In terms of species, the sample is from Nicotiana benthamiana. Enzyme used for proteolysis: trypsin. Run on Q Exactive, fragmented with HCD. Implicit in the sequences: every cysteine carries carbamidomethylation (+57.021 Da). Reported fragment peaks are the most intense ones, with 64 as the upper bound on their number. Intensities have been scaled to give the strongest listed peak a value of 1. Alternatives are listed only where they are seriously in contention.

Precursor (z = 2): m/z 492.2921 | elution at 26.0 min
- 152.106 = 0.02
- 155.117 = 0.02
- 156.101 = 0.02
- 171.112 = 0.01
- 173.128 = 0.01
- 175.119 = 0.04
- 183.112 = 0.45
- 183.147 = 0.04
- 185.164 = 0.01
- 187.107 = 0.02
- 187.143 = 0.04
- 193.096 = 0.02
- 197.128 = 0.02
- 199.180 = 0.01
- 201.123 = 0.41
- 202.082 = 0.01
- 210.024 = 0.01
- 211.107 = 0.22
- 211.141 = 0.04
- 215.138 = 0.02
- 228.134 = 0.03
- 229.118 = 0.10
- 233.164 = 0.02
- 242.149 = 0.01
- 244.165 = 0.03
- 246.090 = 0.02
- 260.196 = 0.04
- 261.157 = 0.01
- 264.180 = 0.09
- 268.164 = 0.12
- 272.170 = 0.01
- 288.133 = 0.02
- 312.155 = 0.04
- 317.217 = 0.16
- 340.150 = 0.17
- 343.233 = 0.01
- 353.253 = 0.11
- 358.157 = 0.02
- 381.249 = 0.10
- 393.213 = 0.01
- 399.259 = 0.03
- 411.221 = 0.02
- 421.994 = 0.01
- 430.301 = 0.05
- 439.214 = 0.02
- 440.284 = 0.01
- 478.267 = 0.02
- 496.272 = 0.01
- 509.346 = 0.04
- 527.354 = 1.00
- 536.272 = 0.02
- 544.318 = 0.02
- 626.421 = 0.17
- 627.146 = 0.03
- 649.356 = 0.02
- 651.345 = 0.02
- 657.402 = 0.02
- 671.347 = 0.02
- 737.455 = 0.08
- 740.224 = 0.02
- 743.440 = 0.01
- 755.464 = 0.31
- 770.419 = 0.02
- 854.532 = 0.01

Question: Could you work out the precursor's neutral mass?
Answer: By the relation M = (m/z − 1.00728) × 2, M is 982.570 Da.

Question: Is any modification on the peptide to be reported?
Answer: No, none to report.

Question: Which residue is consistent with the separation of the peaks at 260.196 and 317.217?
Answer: The residue matching the gap of 57.021 is glycine (G), residue mass 57.021.

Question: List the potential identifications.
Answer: EVEVPLGLK
Certainty: confident, 99%
Alternative assignments: nothing close

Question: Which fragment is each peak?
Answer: y2 260.196 | y3 317.217 | y4 430.301 | y5 527.354 | y5++ 264.180 | y6 626.421 | y7 755.464 | y8 854.532 | b2 229.118 | b3 358.157 | y7-H2O 737.455 | b2-H2O 211.107 | b3-H2O 340.150 | b4-H2O 439.214 | b5-H2O 536.272 | b6-H2O 649.356 | a2 201.123 | internal LG 171.112 | internal VP 197.128 | internal PLG 268.164 | internal PLGL 381.249